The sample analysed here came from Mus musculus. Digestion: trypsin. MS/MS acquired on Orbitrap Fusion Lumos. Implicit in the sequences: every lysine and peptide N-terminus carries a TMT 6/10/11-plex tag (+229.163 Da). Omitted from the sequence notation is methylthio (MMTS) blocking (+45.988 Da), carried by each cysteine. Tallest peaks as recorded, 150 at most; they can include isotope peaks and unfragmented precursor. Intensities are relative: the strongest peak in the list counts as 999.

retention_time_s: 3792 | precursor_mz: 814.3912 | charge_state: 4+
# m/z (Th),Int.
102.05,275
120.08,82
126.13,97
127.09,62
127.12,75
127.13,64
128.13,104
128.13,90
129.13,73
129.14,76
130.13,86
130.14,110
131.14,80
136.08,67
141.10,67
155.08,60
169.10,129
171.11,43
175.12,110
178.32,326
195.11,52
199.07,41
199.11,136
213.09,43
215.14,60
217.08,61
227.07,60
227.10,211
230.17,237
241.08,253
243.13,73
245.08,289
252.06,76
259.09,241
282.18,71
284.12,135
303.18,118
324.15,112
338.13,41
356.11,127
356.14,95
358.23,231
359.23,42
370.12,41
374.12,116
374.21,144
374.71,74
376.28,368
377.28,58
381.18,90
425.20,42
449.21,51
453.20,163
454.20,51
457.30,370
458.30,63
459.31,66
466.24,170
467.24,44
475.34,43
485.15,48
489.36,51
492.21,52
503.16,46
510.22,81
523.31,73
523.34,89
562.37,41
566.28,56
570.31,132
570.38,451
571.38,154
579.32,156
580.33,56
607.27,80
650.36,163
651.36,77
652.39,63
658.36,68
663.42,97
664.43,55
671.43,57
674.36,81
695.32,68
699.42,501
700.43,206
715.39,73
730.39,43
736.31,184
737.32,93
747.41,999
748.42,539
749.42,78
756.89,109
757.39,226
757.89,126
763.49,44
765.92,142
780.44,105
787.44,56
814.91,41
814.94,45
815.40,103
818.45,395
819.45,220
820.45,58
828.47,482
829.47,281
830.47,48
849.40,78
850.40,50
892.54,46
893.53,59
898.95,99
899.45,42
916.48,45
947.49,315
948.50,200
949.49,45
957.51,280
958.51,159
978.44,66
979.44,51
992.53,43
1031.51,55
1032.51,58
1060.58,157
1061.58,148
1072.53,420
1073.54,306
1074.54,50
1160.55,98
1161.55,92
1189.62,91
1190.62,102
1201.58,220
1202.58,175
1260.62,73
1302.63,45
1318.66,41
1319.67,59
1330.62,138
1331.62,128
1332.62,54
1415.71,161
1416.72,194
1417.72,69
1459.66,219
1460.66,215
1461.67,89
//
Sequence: QVLEEEDEEEPEGPPEELEAPALYGAR, probability 0.99
PTMs: only the fixed ones
Formula: C138[13C]4H217N32[15N]O54
Theoretical neutral mass: 3253.5353 Da
Precursor mass error: +0.1 ppm
Share of listed intensity explained: 78%
Source protein: Ubiquinol-cytochrome c reductase complex assembly factor 4 (Uqcc4, Q6RUT7)
Location: 109-135
Precursor neutral mass: 3253.536 Da
Order taken from the database: P11-G13, G25-A26
Ions assigned: 175.12 y1+ | 303.18 y3+ | 466.24 y4+ | 579.32 y5+ | 650.36 y6+ | 747.41 y7+ | 374.21 y7++ | 818.45 y8+ | 947.49 y9+ | 1060.58 y10+ | 1189.62 y11+ | 1318.66 y12+ | 1415.71 y13+ | 756.89 y14++ | 358.23 b1+ | 457.30 b2+ | 570.38 b3+ | 699.42 b4+ | 828.47 b5+ | 957.51 b6+ | 1072.53 b7+ | 1201.58 b8+ | 1330.62 b9+ | 1459.66 b10+ | 449.21 y4-NH3+ | 730.39 y7-NH3+ | 671.43 a4+ | 1302.63 a9+ | 127.09 internal-GP-CO | 141.10 internal-AP-CO | 155.08 internal-GP | 169.10 internal-AP | 195.11 internal-PP | 199.11 internal-EP-CO | 215.14 internal-LE-CO | 217.08 internal-ED-CO | 227.07 internal-ED-H2O | 227.10 internal-EP | 241.08 internal-EE-H2O | 243.13 internal-LE | 245.08 internal-ED | 259.09 internal-EE | 282.18 internal-PAL | 284.12 internal-PEG | 324.15 internal-PPE | 338.13 internal-EEP-H2O | 356.11 internal-EED-H2O | 356.14 internal-EEP | 374.12 internal-EED | 381.18 internal-PEGP | 453.20 internal-PPEE | 503.16 internal-EEED | 566.28 internal-PPEEL | 607.27 internal-PEGPPE | 695.32 internal-PPEELE | 102.05 imm. E | 136.08 imm. Y | 230.17 whole tag | 126.13 reporter | 127.12 reporter | 127.13 reporter | 128.13 reporter | 128.13 reporter | 129.13 reporter | 129.14 reporter | 130.13 reporter | 130.14 reporter | 131.14 reporter | 359.23 b1+ iso1 | 374.71 y7++ iso1 | 454.20 internal-PPEE iso1 | 458.30 b2+ iso1 | 467.24 y4+ iso1 | 571.38 b3+ iso1 | 580.33 y5+ iso1 | 651.36 y6+ iso1 | 700.43 b4+ iso1 | 748.42 y7+ iso1 | 749.42 y7+ iso2 | 819.45 y8+ iso1 | 820.45 y8+ iso2 | 829.47 b5+ iso1 | 830.47 b5+ iso2 | 948.50 y9+ iso1 | 949.49 y9+ iso2 | 958.51 b6+ iso1 | 1061.58 y10+ iso1 | 1073.54 b7+ iso1 | 1074.54 b7+ iso2 | 1190.62 y11+ iso1 | 1202.58 b8+ iso1 | 1319.67 y12+ iso1 | 1331.62 b9+ iso1 | 1332.62 b9+ iso2 | 1416.72 y13+ iso1 | 1417.72 y13+ iso2 | 1460.66 b10+ iso1 | 1461.67 b10+ iso2